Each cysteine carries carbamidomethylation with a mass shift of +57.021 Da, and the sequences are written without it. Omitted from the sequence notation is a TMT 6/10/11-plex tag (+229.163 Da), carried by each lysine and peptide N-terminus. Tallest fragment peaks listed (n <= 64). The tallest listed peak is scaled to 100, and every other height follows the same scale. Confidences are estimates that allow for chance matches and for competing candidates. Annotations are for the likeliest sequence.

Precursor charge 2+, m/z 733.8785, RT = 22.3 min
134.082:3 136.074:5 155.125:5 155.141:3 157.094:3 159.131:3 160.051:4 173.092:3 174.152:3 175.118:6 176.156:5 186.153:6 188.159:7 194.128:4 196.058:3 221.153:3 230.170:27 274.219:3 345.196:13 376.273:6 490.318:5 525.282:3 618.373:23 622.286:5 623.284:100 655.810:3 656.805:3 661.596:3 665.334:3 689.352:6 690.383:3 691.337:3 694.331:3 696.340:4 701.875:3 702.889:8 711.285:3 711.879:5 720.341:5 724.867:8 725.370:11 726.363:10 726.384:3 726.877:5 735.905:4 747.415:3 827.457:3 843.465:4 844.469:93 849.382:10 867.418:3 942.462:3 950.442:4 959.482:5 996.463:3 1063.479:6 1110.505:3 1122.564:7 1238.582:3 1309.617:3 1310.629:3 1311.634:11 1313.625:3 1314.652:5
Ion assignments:
* 136.074 = Y immonium
* 230.170 = cleaved tag
* 345.196 = b1
* 376.273 = y1
* 490.318 = y2
* 618.373 = y3
* 623.284 = b3
* 720.341 = b4
* 724.867 = p-H2O^2
* 725.370 = p-NH3^2
* 747.415 = y4
* 827.457 = y5-NH3
* 844.469 = y5
* 849.382 = b5
* 942.462 = y6-NH3
* 959.482 = y6
* 1122.564 = y7
Best candidate: DYDPEQNK
Est. probability: 0.99
Elemental formula: C58[13C]8H101N13[15N]2O22
Theoretical neutral mass: 1465.7455 Da
Precursor error: -2.1 ppm
Protein: Photosystem I P700 chlorophyll a apoprotein A2 (psaB, A0A0S2ID14)
Protein positions: 398-405
Neutral mass: 1465.742 Da
Order not shown by the fragments: none

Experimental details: Sample details: organism: Haematococcus pluvialis; material: extracellular vesicles from culture medium; treatment: high light (350 µmol/m2/s) and sodium acetate (45 mM) stress; extract: exosome protein extraction kit, tryptic peptides; method: TMT labelling, HPLC fractionation, LC-MS/MS. Proteins were cut into peptides with trypsin.